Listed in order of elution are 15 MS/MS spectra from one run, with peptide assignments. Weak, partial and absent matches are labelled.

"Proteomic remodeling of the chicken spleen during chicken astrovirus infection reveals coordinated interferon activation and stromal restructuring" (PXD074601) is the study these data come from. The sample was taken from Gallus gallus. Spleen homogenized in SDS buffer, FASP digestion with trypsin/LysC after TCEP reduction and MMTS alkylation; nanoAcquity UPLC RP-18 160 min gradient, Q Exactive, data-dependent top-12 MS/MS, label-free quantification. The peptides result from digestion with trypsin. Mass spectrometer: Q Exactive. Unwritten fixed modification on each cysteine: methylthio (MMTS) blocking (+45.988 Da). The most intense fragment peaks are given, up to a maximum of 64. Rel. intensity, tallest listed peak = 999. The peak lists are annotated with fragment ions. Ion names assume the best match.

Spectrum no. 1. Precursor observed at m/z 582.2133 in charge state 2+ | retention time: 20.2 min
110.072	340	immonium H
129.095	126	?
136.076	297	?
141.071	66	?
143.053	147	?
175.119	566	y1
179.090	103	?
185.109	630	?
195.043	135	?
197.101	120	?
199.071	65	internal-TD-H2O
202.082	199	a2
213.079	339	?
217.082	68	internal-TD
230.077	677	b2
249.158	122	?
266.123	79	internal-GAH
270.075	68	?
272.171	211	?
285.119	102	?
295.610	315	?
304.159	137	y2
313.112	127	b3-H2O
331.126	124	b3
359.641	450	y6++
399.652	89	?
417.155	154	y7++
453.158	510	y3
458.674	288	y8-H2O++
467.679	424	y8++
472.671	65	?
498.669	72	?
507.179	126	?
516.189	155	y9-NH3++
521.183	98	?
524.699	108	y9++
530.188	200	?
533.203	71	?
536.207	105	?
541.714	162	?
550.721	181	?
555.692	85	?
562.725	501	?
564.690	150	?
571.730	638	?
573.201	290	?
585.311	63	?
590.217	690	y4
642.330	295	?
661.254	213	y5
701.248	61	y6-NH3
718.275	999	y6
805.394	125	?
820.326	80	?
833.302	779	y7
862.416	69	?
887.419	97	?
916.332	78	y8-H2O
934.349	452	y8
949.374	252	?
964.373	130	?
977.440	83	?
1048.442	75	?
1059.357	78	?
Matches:
1. DNTDGAHCER, 99%

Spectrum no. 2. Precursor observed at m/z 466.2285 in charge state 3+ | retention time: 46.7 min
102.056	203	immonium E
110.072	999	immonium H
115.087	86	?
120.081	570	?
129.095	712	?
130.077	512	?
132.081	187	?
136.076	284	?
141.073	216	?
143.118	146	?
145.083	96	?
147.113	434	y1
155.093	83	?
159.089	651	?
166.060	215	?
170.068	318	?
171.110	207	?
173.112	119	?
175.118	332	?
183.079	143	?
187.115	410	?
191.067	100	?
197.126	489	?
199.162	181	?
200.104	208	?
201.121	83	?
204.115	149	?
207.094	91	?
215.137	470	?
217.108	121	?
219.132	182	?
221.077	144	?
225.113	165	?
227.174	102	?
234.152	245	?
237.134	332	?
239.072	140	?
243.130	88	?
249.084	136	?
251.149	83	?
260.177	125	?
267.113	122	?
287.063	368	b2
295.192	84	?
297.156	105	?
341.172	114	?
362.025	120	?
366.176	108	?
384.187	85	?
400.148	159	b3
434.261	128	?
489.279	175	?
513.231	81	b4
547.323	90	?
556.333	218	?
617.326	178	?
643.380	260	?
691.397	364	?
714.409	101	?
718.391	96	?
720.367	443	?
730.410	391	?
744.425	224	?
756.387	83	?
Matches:
1. CHLLIEHETQK, 45%

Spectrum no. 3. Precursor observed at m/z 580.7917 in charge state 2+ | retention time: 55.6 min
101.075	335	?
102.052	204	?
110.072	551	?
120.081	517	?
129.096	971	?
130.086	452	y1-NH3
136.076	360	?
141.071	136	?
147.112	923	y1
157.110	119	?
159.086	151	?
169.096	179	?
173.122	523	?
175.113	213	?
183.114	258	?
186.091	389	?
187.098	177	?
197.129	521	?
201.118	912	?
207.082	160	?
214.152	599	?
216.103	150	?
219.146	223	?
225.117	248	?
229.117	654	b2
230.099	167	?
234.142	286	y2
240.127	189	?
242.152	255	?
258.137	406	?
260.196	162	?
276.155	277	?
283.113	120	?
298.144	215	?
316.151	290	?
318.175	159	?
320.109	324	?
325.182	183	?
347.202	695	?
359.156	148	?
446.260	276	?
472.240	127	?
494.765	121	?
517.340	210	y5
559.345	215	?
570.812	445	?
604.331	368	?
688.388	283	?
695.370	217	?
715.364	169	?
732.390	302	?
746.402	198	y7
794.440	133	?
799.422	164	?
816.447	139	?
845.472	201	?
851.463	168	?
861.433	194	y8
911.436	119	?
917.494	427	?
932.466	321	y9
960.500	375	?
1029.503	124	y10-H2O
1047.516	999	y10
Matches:
1. IDADNDGLLSK, 99%
Another precursor seems to contribute: QLTQELVAEK/2 at m/z 579.82, with 276.155 [y2] | 446.260 [y4] | 559.345 [y5] | 688.388 [y6] | 816.447 [y7] | 917.494 [y8]

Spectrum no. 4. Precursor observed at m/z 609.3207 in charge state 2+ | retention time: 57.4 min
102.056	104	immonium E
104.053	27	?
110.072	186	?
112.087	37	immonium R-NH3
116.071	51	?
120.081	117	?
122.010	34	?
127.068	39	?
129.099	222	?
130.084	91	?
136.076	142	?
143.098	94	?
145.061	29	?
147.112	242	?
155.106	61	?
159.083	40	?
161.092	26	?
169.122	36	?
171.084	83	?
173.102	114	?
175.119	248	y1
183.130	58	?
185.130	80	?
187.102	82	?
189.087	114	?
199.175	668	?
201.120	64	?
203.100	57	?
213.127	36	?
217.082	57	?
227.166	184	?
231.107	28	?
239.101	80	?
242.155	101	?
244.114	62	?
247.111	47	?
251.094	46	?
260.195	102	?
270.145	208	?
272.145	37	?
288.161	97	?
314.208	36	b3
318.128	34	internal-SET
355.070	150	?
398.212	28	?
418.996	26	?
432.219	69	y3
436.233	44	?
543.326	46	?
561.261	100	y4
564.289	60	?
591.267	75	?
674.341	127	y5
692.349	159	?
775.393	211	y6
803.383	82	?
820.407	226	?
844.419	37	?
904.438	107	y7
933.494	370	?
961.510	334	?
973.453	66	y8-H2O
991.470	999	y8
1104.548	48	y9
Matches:
1. LISETLEQER, 99%

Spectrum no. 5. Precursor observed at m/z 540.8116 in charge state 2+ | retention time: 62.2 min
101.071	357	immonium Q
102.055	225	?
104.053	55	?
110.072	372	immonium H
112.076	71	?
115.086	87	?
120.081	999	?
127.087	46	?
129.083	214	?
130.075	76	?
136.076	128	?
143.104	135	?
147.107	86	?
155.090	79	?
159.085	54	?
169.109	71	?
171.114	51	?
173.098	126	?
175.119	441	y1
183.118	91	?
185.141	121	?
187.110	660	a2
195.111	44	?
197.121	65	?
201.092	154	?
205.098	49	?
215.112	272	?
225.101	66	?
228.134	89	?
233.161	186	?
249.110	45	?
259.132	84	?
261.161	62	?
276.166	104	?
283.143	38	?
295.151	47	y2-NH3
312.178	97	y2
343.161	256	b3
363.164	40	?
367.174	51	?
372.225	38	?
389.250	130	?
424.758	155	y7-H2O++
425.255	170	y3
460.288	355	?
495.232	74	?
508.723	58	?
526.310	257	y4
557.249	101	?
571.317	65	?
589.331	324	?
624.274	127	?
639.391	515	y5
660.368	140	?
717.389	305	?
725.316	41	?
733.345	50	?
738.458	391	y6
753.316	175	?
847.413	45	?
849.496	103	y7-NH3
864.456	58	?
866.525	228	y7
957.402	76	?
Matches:
1. DVQVLTLHR, 99%
Another precursor seems to contribute: AASHQEEFGAEALTR/3 at m/z 539.59, with 276.166 [y2] | 367.174 [b4] | 389.250 [y3] | 460.288 [y4] | 495.232 [b5] | 589.331 [y5] | 624.274 [b6] | 660.368 [y6] | 717.389 [y7] | 753.316 [b7] | 864.456 [y8] | 957.402 [b9]

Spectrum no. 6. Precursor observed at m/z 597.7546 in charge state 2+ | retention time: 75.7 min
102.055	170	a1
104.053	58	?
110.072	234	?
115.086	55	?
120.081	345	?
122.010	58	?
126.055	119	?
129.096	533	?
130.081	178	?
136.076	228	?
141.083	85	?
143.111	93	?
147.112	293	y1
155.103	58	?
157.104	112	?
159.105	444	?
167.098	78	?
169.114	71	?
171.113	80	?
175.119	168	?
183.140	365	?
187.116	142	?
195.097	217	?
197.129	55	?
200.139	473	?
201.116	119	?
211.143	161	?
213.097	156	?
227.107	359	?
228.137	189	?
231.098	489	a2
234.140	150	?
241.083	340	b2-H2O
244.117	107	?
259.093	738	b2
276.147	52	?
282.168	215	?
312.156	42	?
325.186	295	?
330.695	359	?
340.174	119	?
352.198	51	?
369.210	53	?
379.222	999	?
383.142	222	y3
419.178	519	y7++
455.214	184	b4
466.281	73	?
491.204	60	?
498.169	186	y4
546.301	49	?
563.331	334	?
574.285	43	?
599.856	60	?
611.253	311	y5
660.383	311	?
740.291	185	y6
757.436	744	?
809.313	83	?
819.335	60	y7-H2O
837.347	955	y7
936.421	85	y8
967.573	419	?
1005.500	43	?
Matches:
1. EEVPELDCSK, 99%
Another precursor seems to contribute: NLPLPPPPPPR/2 at m/z 597.85, with 175.119 [y1] | 228.137 [b2] | 325.186 [b3] | 466.281 [y4] | 563.331 [y5] | 660.383 [y6] | 757.436 [y7] | 967.573 [y9]

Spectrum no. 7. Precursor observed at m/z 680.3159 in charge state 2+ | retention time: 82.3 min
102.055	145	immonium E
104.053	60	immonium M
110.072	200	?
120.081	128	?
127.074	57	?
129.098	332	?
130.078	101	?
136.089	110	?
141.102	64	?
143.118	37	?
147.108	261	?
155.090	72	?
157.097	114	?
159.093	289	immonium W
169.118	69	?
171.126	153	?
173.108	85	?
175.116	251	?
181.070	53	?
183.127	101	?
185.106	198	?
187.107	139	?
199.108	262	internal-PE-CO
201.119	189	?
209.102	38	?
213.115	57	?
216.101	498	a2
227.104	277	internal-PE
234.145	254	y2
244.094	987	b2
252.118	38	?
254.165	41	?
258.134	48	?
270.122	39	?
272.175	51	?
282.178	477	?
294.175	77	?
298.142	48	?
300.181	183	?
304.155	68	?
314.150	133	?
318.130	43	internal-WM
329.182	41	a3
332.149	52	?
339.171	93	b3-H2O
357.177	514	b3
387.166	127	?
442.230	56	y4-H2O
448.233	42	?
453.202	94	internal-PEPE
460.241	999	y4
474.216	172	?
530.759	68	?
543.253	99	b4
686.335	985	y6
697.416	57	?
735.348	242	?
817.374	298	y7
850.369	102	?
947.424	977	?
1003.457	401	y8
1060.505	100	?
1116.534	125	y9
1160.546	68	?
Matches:
1. NEIWMPEPESK, 99%

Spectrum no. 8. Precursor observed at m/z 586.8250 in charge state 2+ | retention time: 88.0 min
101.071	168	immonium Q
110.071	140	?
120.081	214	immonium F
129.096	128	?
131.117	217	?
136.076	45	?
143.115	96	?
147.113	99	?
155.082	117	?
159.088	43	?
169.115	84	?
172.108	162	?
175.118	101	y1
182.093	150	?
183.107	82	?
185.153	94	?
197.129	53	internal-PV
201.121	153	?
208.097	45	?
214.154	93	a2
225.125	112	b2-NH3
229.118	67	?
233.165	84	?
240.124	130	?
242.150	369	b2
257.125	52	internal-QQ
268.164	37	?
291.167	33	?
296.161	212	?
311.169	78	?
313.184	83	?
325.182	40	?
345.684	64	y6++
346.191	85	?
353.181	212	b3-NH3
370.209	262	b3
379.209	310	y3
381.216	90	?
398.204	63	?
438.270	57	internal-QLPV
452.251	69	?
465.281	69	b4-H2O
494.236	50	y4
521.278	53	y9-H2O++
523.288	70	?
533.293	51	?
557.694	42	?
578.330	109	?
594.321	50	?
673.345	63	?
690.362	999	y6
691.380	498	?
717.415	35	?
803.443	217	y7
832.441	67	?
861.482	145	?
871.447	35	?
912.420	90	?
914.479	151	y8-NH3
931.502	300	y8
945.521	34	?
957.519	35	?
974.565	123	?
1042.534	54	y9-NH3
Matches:
1. LQQLPVDFGR, 99%
Another precursor seems to contribute: QALGIPAAASFK/2 at m/z 587.33, with 147.113 [y1] | 381.216 [y3] | 452.251 [y4] | 523.288 [y5] | 594.321 [y6] | 691.380 [y7] | 861.482 [y9] | 974.565 [y10]

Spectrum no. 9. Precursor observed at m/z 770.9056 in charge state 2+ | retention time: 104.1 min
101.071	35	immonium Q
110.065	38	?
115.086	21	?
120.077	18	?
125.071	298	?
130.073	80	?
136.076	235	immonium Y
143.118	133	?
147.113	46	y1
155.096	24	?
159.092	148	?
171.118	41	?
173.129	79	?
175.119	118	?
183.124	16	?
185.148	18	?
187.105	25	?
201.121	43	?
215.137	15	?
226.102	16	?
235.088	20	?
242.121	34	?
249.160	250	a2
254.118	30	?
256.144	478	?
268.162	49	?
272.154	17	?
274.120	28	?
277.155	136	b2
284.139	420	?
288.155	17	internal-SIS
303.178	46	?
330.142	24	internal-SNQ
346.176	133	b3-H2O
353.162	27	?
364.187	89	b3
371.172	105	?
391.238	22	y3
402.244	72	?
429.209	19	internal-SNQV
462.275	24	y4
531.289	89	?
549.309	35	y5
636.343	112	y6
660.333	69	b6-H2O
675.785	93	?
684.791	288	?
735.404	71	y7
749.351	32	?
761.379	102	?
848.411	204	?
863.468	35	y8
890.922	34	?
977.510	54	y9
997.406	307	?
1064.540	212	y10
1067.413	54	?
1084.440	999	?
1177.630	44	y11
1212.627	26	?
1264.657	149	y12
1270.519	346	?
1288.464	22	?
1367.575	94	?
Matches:
1. IYSISNQVSSALMK, 99%
Another precursor seems to contribute: GLPWSCSTEEVQR/2 at m/z 769.34, with 175.119 [y1] | 303.178 [y2] | 402.244 [y3] | 531.289 [y4] | 761.379 [y6] | 848.411 [y7] | 997.406 [y8] | 1084.440 [y9] | 1270.519 [y10] | 1367.575 [y11]

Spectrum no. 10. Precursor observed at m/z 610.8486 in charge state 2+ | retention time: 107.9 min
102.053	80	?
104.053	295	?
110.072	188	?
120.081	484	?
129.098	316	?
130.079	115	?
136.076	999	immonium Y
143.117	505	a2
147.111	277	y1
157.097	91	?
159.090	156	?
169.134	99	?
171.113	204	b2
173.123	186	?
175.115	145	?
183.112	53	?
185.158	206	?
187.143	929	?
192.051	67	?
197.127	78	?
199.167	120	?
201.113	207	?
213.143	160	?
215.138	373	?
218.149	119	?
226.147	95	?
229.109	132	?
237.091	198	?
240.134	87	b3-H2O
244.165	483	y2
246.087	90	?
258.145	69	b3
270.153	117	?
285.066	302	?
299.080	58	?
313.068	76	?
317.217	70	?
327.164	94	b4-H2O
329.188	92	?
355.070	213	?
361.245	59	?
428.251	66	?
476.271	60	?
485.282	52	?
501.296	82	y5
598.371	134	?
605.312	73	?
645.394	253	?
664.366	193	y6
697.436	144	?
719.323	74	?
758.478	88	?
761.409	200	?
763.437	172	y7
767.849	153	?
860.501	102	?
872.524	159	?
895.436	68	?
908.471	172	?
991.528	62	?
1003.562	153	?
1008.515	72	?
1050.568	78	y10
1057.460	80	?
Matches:
1. GLSSLVYGSIPK, 99%
Another precursor seems to contribute: TLMNLGSLAVAK/2 at m/z 609.35, with 215.138 [b2] | 218.149 [y2] | 317.217 [y3] | 645.394 [y7] | 758.478 [y8] | 872.524 [y9] | 1003.562 [y10]

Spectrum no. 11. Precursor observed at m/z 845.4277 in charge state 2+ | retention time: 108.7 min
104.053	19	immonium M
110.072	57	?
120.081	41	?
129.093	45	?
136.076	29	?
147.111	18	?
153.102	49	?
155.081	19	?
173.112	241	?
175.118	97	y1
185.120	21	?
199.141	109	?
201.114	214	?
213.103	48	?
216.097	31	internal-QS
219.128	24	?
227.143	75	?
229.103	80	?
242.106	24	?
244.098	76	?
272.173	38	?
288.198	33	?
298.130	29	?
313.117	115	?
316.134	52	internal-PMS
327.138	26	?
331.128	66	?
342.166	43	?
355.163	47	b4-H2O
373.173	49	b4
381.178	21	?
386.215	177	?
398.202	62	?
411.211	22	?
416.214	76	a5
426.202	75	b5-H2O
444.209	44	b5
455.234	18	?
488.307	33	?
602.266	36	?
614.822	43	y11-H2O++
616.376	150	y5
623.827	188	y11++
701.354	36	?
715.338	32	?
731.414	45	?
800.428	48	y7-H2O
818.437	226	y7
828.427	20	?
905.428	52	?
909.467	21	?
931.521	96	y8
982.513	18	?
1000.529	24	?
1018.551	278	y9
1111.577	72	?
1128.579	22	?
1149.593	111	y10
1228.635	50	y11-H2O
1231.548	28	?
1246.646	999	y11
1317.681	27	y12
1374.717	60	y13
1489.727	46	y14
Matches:
1. SLDGAPMSISDQSLLR, 99%
Another precursor seems to contribute: TTHFDILTAGAGPGSPDVVVTDPGGR/3 at m/z 846.43, with 386.215 [y4] | 701.354 [y7] | 715.338 [b6] | 828.427 [b7] | 1111.577 [y11]

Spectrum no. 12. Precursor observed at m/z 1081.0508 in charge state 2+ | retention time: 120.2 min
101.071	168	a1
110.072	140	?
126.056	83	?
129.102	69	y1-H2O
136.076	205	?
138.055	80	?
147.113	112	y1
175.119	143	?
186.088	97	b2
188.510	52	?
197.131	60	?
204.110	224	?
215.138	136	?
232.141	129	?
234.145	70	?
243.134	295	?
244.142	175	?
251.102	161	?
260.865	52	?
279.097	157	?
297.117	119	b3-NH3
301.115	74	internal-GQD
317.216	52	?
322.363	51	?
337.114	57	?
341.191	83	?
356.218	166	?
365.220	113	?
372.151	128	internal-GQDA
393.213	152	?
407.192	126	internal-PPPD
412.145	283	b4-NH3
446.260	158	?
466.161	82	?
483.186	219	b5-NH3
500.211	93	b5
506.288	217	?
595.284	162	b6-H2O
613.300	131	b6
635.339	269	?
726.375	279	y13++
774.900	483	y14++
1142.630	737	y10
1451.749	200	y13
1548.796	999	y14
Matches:
1. QGQDALPPPDPGEQIFNLPK, 90%

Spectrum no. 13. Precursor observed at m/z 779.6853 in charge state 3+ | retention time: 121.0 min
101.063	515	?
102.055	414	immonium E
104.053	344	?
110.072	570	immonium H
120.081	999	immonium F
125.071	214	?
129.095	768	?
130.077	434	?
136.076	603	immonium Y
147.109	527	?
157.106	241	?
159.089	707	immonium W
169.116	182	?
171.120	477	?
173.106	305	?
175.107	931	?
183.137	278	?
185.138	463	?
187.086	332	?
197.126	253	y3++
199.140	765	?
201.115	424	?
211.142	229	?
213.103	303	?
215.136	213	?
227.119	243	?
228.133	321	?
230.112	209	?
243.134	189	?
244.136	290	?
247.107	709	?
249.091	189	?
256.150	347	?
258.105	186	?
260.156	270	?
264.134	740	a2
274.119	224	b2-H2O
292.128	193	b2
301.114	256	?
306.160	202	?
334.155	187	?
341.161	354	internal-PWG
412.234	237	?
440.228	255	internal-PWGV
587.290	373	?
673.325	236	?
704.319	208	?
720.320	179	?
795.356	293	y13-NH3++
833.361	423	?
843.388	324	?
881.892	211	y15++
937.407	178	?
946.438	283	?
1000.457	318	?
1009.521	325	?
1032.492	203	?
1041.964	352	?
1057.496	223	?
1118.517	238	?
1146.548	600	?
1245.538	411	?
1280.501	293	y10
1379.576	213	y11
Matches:
1. QYPWGVVQVENENHCDFVK, 90%

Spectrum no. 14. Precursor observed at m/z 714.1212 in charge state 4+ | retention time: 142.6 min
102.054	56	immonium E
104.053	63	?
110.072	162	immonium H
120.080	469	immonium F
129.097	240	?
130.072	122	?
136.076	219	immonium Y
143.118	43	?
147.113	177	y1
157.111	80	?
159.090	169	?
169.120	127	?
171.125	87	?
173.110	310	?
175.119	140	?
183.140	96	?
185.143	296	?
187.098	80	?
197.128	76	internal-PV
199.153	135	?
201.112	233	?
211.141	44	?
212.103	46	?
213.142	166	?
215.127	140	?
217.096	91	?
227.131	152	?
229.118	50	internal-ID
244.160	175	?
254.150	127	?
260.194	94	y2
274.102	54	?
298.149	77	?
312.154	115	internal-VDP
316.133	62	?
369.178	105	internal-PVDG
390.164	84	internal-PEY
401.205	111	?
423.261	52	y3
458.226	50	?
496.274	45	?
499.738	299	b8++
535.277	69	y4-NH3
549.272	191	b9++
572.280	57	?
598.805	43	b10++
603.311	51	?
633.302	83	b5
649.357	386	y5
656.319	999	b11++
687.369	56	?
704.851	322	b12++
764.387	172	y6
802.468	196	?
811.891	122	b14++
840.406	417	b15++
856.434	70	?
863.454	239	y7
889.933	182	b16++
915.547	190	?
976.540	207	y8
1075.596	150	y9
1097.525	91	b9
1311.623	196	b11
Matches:
1. RDFVDHIDVVDPVDGVVLVDPEYLK, 99%

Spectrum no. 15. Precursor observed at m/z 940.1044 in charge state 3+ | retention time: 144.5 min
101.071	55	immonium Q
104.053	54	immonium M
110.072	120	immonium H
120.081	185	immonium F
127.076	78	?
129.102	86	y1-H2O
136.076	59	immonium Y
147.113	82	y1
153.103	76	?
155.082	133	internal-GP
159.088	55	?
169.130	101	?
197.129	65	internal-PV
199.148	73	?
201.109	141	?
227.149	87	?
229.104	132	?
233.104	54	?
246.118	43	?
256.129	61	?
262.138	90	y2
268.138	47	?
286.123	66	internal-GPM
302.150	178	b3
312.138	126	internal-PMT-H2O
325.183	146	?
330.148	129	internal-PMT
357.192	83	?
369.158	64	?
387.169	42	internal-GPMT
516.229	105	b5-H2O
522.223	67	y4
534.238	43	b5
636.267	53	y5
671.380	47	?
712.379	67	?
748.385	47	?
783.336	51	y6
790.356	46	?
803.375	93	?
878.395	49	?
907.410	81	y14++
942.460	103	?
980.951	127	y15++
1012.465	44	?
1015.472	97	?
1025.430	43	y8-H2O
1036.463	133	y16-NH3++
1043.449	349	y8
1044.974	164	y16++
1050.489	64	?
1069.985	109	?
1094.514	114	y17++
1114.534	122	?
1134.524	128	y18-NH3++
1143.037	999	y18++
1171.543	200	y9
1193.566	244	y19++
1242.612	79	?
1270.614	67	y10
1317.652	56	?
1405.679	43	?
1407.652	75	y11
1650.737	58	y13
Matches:
1. FGPMTPVQFYNEHVKPYFNMEDK, 99%